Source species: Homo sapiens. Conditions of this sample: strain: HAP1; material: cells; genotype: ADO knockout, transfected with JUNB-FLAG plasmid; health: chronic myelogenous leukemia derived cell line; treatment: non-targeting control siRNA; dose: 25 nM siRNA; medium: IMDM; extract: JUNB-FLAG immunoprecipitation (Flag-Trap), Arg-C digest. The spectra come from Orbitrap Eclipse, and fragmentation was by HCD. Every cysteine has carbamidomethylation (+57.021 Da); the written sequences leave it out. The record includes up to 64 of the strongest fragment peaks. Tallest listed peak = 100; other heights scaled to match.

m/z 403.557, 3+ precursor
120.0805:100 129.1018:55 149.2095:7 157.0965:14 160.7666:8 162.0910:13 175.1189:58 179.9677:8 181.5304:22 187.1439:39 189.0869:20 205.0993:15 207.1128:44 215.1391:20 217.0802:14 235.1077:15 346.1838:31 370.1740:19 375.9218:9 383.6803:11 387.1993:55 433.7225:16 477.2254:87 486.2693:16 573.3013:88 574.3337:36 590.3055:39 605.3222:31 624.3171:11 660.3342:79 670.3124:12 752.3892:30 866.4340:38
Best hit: KTLNFKMGNR
How sure: 99%
Modifications: none; Molecular formula: C52H89N17O14S; Matched intensity: 37%; Bond coverage: 6 of 9; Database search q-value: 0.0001; Order taken from the database: K1-L3, G8-N9
Fragment annotation:
120.0805 100 immonium F
129.1018 55 unknown
149.2095 7 unknown
157.0965 14 unknown
160.7666 8 unknown
162.0910 13 unknown
175.1189 58 y1+
179.9677 8 unknown
181.5304 22 unknown
187.1439 39 unknown
189.0869 20 unknown
205.0993 15 unknown
207.1128 44 unknown
215.1391 20 unknown
217.0802 14 unknown
235.1077 15 unknown
346.1838 31 y3+
370.1740 19 unknown
375.9218 9 unknown
383.6803 11 unknown
387.1993 55 unknown
433.7225 16 y7++
477.2254 87 y4+
486.2693 16 unknown
573.3013 88 unknown
574.3337 36 unknown
590.3055 39 unknown
605.3222 31 y5+
624.3171 11 unknown
660.3342 79 unknown
670.3124 12 unknown
752.3892 30 y6+
866.4340 38 y7+